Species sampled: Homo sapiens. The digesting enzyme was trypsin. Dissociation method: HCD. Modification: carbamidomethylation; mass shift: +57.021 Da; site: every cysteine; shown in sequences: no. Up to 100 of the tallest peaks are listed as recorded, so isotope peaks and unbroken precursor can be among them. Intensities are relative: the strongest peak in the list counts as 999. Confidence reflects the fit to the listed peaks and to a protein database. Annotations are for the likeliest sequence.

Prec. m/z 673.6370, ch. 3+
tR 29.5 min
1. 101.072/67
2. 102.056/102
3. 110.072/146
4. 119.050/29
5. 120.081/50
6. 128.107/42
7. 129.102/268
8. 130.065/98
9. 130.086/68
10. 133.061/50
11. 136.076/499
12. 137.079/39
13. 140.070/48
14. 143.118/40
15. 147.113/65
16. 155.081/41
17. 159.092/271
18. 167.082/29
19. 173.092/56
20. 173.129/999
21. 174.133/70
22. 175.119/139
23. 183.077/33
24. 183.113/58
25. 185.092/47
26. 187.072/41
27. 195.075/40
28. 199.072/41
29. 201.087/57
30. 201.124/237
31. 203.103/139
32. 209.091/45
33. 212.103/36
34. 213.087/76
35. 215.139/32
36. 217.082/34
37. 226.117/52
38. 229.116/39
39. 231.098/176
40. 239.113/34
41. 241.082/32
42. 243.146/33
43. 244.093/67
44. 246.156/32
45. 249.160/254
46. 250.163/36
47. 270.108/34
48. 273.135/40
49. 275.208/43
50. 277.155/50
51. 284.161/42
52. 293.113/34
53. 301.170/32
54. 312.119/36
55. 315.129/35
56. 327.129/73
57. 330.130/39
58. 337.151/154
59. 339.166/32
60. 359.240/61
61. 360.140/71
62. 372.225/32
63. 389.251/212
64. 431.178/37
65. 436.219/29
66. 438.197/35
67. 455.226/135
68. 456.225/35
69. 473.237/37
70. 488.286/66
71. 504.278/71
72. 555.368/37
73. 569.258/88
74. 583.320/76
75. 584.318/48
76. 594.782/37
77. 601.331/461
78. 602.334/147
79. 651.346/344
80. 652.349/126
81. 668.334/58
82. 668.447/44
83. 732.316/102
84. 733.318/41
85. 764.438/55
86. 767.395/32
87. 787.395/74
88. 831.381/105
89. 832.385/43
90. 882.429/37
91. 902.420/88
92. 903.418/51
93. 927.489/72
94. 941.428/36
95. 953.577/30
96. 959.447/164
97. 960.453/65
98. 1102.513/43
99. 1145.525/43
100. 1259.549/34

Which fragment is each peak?
147.113 y1 +K, 275.208 y2 +K, 389.251 y3 +N, 504.278 y4 +N(+0.98), 601.331 y5 +P, 301.170 y5++, 787.395 y7 +GE, 902.420 y8 +D, 959.447 y9 +G, 1145.525 y10 +W, 201.124 b2 +SL, 129.102 y1-H2O, 130.086 y1-NH3, 372.225 y3-NH3, 941.428 y9-H2O, 183.113 b2-H2O, 284.161 b3-H2O, 173.129 a2, 312.119 internal EEA-H2O, 315.129 internal AEN, 327.129 internal PN(+0.98)N, 330.130 internal EEA, 360.140 internal TEE, 431.178 internal TEEA, 455.226 internal PN(+0.98)NK, 102.056 immonium E, 159.092 immonium W, 174.133 a2 iso1, 456.225 internal PN(+0.98)NK iso1, 602.334 y5 iso1, 903.418 y8 iso1, 960.453 y9 iso1

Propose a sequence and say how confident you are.
SLTEEAENWGDGEPN(+0.98)NKK
Posterior probability: 98%

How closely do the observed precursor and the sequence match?
Computed m/z 673.6361, giving +1.3 ppm error.

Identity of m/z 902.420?
The signal at m/z 902.420 is annotated y8: the last 8 residues (DGEPNNKK), charge 1+.

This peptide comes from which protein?
L-selectin (SELL, P14151), residues 106 to 123.

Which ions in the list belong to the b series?
b2.